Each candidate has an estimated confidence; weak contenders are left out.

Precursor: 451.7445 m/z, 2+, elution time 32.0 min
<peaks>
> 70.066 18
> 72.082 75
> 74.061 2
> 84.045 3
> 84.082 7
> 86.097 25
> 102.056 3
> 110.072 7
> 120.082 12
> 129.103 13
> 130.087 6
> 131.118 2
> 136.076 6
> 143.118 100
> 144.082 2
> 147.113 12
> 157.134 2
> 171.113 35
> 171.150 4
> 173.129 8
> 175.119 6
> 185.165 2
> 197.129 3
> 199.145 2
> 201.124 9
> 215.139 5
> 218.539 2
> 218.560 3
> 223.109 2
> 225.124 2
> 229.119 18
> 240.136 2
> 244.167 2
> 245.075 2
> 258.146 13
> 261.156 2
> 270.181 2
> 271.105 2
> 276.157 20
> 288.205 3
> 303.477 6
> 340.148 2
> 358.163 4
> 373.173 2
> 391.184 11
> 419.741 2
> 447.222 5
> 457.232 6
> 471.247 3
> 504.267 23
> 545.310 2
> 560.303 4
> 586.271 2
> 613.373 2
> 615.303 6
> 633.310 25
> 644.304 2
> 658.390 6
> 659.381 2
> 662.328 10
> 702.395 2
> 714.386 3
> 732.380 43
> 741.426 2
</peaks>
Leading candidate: AVVELDEK [99%]
Modifications: none; Formula: C39H67N9O15; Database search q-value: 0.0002; Organism: Drosophila melanogaster; Order not fixed by the main ion series: A1-V2
Fragment assignments:
ion	m/z
V immonium	72.082
E-H2O immonium	84.045
K-NH3 immonium	84.082
L/I immonium	86.097
E immonium	102.056
y1-H2O	129.103
y1-NH3	130.087
a2	143.118
y1	147.113
b2	171.113
VV-CO internal	171.150
VV internal	199.145
VE-CO internal	201.124
VE internal	229.119
DE internal	245.075
y2-H2O	258.146
b3	270.181
y2	276.157
ELD internal	358.163
y3-H2O	373.173
y3	391.184
VELD internal	457.232
y4	504.267
y5-H2O	615.303
y5	633.310
y6	732.380

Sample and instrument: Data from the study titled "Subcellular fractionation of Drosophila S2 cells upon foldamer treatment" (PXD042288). The biological material was derived from Drosophila melanogaster. Conditions of this sample: material: cultured cells; medium: Schneider's Drosophila medium; time: 48 h. Protein digestion was performed with trypsin. Fragmentation: HCD; instrument: Q Exactive HF.